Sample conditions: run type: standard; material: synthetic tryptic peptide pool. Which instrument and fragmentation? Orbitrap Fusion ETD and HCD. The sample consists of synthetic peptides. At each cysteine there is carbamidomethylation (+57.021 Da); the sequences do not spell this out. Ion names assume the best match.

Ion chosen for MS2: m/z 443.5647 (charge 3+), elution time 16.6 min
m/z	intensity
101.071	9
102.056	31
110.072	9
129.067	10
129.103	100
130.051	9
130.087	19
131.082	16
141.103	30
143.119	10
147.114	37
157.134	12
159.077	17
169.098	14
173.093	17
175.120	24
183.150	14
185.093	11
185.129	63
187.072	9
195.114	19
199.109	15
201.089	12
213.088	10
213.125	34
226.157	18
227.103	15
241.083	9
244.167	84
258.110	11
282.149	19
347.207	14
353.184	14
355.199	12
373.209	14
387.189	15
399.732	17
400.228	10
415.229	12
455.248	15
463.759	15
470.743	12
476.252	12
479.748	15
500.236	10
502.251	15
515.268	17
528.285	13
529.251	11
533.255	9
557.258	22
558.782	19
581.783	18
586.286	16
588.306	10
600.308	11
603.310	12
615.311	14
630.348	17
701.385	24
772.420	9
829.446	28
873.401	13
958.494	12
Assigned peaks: 129.103 y1-H2O | 244.167 y2 | 185.129 a2 | 147.114 y1 | 213.125 b2 | 102.056 E immonium | 829.446 y8 | 701.385 y6 | 557.258 b6 | 558.782 y11²⁺ | 282.149 b3-H2O | 130.087 y1-NH3 | 195.114 b2-H2O | 226.157 y2-H2O | 159.077 int(SA) | 515.268 y10²⁺ | 630.348 y5 | 173.093 int(AE-CO) | 131.082 int(SA-CO) | 227.103 int(EP) | 502.251 y4 | 387.189 int(KEE) | 479.748 y9²⁺ | 199.109 int(EP-CO) | 373.209 y3 | 353.184 b4-H2O | 355.199 y3-H2O | 415.229 y8²⁺ | 958.494 y9 | 201.089 int(AE) | 470.743 y9-H2O²⁺ | 258.110 int(AEG) | 500.236 b5 | 129.067 int(GA) | 101.071 int(GA-CO) | 187.072 int(EG) | 772.420 y7
Likeliest peptide: (+26)-VSSAEGAAKEEPK (85%); or other (15%)
Modified residues: an acetaldehyde adduct on the N-terminus
Monoisotopic mass: 1327.6620 Da
Precursor error: +7.7 ppm
Share of listed intensity explained: 69%
Bond coverage: 11 of 12
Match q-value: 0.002
Neutral mass: 1327.672 Da
Residues the ladder does not order: V1-S2